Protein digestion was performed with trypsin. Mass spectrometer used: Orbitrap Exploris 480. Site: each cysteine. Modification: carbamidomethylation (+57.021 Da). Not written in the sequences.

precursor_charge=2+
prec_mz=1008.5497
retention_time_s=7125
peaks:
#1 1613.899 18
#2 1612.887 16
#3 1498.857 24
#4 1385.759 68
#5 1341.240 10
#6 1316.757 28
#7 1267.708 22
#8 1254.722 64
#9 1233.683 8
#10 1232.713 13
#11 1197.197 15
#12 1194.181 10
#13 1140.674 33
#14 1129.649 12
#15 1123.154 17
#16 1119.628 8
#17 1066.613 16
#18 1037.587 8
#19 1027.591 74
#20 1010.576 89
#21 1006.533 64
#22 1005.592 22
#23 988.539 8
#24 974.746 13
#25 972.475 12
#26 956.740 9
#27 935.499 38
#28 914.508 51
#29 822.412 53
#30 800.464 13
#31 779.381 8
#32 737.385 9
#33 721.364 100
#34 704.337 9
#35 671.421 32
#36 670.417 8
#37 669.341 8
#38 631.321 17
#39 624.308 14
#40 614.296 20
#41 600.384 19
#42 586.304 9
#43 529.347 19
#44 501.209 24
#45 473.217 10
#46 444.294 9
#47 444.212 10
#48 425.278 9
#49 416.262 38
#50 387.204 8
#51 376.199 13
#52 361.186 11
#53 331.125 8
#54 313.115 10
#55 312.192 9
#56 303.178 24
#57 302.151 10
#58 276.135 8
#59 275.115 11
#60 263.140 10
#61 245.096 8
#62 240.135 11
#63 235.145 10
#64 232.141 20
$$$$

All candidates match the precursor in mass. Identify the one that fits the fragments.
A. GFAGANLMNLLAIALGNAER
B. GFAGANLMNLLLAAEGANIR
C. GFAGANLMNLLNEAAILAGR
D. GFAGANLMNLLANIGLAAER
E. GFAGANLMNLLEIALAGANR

C: GFAGANLMNLLNEAAILAGR. Number of matched b and y ions: 9 for A, 9 for B, 16 for C, 9 for D and 9 for E.

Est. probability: 0.90
Peak identities: 232.141 y2, 276.135 b3, 303.178 y3, 416.262 y4, 473.217 internal-NLMN, 501.209 b6-NH3, 529.347 y5, 600.384 y6, 614.296 b7-NH3, 631.321 b7, 671.421 y7, 800.464 y8, 914.508 y9, 1027.591 y10, 1140.674 y11, 1254.722 y12, 1385.759 y13, 1498.857 y14, 1612.887 y15, 1613.899 y15 iso1